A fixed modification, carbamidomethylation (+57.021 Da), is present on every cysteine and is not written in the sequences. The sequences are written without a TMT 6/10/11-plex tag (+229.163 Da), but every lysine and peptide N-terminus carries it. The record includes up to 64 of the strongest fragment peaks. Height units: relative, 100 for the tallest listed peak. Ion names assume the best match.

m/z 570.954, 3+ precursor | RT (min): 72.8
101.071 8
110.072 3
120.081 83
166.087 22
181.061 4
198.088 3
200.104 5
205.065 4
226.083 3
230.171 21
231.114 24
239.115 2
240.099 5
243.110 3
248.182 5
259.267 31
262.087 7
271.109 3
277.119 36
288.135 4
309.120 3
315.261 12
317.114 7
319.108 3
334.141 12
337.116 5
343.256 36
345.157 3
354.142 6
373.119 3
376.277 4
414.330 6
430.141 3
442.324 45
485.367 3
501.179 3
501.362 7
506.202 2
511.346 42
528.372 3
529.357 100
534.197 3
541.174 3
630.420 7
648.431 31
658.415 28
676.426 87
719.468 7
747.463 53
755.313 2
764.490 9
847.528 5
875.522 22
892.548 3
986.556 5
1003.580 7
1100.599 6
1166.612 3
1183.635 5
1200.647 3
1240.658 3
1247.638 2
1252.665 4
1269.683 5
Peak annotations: none made
Suggested sequence: not identified
Neutral mass: 1709.840 Da

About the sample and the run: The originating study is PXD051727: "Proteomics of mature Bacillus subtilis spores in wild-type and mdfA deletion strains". This sample is of Bacillus subtilis PY79 origin. The sample: strain: PY79; material: mature spores; extract: high pH reversed-phase peptide fraction; fraction: 6. Digest: trypsin. Instrument of acquisition: Orbitrap Fusion.